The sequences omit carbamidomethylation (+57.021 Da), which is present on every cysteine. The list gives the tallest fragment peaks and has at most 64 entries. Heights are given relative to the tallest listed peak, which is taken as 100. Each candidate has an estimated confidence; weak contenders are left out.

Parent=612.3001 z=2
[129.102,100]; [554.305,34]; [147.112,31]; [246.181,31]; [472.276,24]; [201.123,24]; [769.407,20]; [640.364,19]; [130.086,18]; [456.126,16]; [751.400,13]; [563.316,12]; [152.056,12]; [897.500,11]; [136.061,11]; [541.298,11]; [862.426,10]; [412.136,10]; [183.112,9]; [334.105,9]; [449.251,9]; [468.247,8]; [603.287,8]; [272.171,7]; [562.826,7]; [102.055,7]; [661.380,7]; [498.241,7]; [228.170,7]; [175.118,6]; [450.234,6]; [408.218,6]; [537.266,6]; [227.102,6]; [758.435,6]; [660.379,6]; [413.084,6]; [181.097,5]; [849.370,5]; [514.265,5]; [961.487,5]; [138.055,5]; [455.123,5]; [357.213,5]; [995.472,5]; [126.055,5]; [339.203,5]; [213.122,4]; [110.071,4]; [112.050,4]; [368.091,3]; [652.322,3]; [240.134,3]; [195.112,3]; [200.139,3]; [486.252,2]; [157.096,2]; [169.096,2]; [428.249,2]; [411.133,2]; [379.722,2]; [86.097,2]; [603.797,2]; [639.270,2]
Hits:
- EVKVES(ph)PEVK: 0.70
- EVKEVS(ph)PEVK: 0.30
The order of two neighbouring residues is in doubt.
Observed mass: 1222.586 Da
Interpreted peaks for the first candidate: y1-H2O+ (129.10), y1+ (147.11), y2+ (246.18), y4+ (472.28), a2+ (201.12), y7-H3PO4+ (769.41), y1-NH3+ (130.09), b7-H3PO4+ (751.40), precursor-H3PO4++ (563.32), y8-H3PO4+ (897.50), y5-H3PO4+ (541.30), y8-H3PO4++ (449.25), precursor-H2O++ (603.29), a1+ (102.06), y8++ (498.24), y2-H2O+ (228.17), b7+ (849.37), b3+ (357.21), y8+ (995.47), b3-H2O+ (339.20), y5+ (639.27)

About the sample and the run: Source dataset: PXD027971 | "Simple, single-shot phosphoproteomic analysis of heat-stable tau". The study's record names Macaca mulatta and Rattus norvegicus. Conditions of this sample: material: dorsolateral prefrontal cortex; time: 7 years of age; age group: young; extract: heat-stable fraction, TiO2 phosphopeptide enrichment. Protease: trypsin. Mass spectrometer used: Q Exactive.